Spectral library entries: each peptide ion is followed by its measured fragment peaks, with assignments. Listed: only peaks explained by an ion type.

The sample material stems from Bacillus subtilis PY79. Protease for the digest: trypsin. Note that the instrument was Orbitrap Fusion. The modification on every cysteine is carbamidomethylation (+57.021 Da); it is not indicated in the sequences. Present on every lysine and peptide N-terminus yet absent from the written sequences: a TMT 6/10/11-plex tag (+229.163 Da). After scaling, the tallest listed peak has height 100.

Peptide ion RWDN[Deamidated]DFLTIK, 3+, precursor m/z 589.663
120.080 14 imm F
230.170 52 tag ion
376.277 75 y1
489.361 26 y2
670.354 10 b3-17
687.379 100 b3
703.493 9 y4
802.403 96 b4
850.563 13 y5
900.407 12 b5-17
917.435 85 b5
965.590 30 y6
1064.505 15 b6
1260.619 9 b8-18
1766.982 10 precursor
Chance of being right: 99%